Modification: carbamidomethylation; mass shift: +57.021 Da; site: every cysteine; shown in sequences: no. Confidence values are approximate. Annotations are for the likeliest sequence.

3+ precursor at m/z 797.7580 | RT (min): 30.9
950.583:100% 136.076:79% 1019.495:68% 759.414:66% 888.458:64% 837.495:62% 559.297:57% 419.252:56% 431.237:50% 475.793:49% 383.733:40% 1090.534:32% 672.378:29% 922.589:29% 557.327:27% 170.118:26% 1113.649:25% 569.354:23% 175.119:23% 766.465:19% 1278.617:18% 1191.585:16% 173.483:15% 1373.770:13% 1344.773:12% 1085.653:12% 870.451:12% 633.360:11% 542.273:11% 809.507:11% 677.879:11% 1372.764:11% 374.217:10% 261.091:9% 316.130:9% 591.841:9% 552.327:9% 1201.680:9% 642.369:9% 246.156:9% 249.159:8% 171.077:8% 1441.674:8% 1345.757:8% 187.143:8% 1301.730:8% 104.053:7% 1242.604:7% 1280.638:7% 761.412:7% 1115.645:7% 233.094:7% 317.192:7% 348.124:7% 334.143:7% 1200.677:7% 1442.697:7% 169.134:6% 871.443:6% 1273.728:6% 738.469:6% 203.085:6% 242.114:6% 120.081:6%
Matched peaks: 104.053 (imm(M)) | 136.076 (imm(Y)) | 175.119 (y(1)) | 203.085 (internal AM) | 246.156 (y(2)) | 261.091 (internal ME) | 317.192 (y(3)) | 348.124 (internal MES) | 374.217 (y(4)) | 383.733 (b(6) 2+) | 419.252 (b(7) 2+) | 431.237 (y(5)) | 475.793 (b(8) 2+) | 542.273 (y(6)-NH3) | 552.327 (b(5)) | 557.327 (b(9) 2+) | 559.297 (y(6)) | 591.841 (b(10)-H2O 2+) | 642.369 (b(11)-H2O 2+) | 672.378 (y(7)) | 677.879 (b(12)-H2O 2+) | 738.469 (a(6)) | 759.414 (y(8)) | 766.465 (b(6)) | 809.507 (a(7)) | 837.495 (b(7)) | 870.451 (y(9)-H2O) | 888.458 (y(9)) | 922.589 (a(8)) | 950.583 (b(8)) | 1019.495 (y(10)) | 1085.653 (a(9)) | 1090.534 (y(11)) | 1113.649 (b(9)) | 1191.585 (y(12)) | 1200.677 (b(10)) | 1201.680 (b(10) isotope) | 1273.728 (a(11)) | 1278.617 (y(13)) | 1301.730 (b(11)) | 1344.773 (a(12)) | 1372.764 (b(12)) | 1373.770 (b(12) isotope) | 1441.674 (y(14))
Peptide candidates: {"RPVAQK[hydroxyisobutyryl]ALYSTAMESIQGGAAR": 0.90}
Mods: hydroxyisobutyrylation on K6; Theoretical neutral mass: 2390.2376 Da; Precursor mass error: +6.1 ppm; Bond coverage: 17 of 21; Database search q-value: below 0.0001; From protein: Phosphatidylinositol 4-phosphate 5-kinase type-1 gamma (Pip5k1c, O70161); Location: 346-367

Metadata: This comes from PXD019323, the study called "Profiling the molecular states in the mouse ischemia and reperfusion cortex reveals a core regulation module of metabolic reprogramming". Sample source (organism): Mus musculus. Enzyme used for proteolysis: trypsin. How were the spectra acquired? On Q Exactive Plus, using HCD.